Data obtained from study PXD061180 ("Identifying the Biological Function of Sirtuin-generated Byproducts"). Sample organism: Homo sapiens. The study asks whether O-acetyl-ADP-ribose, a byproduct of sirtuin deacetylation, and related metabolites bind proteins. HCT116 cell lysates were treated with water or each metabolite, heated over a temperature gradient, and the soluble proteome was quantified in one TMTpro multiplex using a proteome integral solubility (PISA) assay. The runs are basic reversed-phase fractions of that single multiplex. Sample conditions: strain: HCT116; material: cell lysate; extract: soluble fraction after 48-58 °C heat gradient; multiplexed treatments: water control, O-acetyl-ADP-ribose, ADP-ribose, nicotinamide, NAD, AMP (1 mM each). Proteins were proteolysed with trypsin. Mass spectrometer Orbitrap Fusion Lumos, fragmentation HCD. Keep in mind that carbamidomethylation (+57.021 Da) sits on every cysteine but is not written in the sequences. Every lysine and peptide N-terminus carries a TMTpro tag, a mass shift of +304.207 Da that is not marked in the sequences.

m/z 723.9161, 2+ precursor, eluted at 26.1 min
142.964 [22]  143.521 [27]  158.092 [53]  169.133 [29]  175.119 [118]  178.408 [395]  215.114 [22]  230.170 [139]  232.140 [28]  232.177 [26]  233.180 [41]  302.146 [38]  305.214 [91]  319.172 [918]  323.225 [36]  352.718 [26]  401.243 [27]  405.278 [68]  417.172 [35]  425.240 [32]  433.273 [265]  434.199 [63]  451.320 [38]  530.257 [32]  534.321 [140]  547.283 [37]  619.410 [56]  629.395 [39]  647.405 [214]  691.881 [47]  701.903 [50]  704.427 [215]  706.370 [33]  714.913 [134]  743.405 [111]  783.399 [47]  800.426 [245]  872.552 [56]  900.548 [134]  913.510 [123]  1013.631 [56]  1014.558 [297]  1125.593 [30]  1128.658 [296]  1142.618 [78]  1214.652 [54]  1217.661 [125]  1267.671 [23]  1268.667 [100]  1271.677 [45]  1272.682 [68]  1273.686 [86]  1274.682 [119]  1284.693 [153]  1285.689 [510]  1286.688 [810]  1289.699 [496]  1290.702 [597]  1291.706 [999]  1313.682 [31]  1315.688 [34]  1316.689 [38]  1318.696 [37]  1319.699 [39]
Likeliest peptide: QTLGPVLDSGR - 0.99
Modifications: only the fixed ones
Molecular formula: C56[13C]7H108N16[15N]2O20
Theoretical neutral mass: 1445.8163 Da
Error: +0.9 ppm
Intensity explained: 42%
Bond coverage: 9 of 10
Protein: Oxysterol-binding protein-related protein 3 (OSBPL3, Q9H4L5)
Location: 496-506
Species: Homo sapiens
Neutral mass: 1445.818 Da
Stretches of unproven order: P5-V6
Peak identities:
142.964 [22][?]  143.521 [27][?]  158.092 [53][y1-NH3]  169.133 [29][?]  175.119 [118][y1]  178.408 [395][?]  215.114 [22][y2-NH3]  230.170 [139][?]  232.140 [28][y2]  232.177 [26][?]  233.180 [41][?]  302.146 [38][y3-NH3]  305.214 [91][whole tag]  319.172 [918][y3]  323.225 [36][?]  352.718 [26][?]  401.243 [27][?]  405.278 [68][a1]  417.172 [35][y4-NH3]  425.240 [32][PVLD internal]  433.273 [265][b1]  434.199 [63][y4]  451.320 [38][?]  530.257 [32][y5-NH3]  534.321 [140][b2]  547.283 [37][y5]  619.410 [56][a3]  629.395 [39][b3-H2O]  647.405 [214][b3]  691.881 [47][?]  701.903 [50][?]  704.427 [215][b4]  706.370 [33][?]  714.913 [134][precursor-H2O²⁺]  743.405 [111][y7]  783.399 [47][y8-NH3]  800.426 [245][y8]  872.552 [56][a6]  900.548 [134][b6]  913.510 [123][y9]  1013.631 [56][b7]  1014.558 [297][y10]  1125.593 [30][?]  1128.658 [296][b8]  1142.618 [78][?]  1214.652 [54][?]  1217.661 [125][?]  1267.671 [23][?]  1268.667 [100][?]  1271.677 [45][?]  1272.682 [68][?]  1273.686 [86][?]  1274.682 [119][?]  1284.693 [153][?]  1285.689 [510][?]  1286.688 [810][?]  1289.699 [496][?]  1290.702 [597][?]  1291.706 [999][?]  1313.682 [31][?]  1315.688 [34][?]  1316.689 [38][?]  1318.696 [37][?]  1319.699 [39][?]